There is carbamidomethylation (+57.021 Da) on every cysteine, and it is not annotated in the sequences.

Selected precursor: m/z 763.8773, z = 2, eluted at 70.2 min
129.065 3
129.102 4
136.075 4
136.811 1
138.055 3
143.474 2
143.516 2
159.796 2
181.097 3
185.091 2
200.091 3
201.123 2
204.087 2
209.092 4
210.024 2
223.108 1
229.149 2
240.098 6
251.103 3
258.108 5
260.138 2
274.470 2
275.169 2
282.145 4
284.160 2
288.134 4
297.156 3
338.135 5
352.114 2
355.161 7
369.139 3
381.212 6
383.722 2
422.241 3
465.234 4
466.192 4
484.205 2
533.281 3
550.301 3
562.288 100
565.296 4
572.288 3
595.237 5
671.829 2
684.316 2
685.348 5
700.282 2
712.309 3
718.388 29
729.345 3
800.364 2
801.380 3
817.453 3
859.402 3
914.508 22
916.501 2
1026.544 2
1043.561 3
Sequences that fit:
1. EPEQEPVPAQFQK (prob. 0.99)
Modifications: none
Theoretical neutral mass: 1525.7413 Da
Backbone bonds with an ion: 7 of 12
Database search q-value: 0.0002
From protein: Zinc finger protein 512 (ZNF512, Q96ME7)
Ion assignments: 275.17 -> y2; 422.24 -> y3; 550.30 -> y4; 718.39 -> y6; 817.45 -> y7; 914.51 -> y8; 1043.56 -> y9; 484.21 -> b4; 129.10 -> y1-H2O; 533.28 -> y4-NH3; 1026.54 -> y9-NH3; 209.09 -> b2-H2O; 338.14 -> b3-H2O; 466.19 -> b4-H2O; 595.24 -> b5-H2O; 297.16 -> int. PAQ; 355.16 -> int. PEQ

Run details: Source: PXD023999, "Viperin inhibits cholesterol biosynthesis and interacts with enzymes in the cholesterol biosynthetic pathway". The analysed material came from Homo sapiens. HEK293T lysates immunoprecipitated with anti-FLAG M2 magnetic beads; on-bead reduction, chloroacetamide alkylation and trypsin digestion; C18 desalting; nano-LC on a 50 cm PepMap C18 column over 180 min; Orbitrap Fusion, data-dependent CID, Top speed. Sample conditions: strain: HEK293T; material: cells; genotype: 3x-FLAG empty vector; treatment: anti-FLAG pull-down; extract: anti-FLAG immunoprecipitation. Proteolysis: trypsin. Fragment spectra were generated by HCD and measured on Orbitrap Fusion.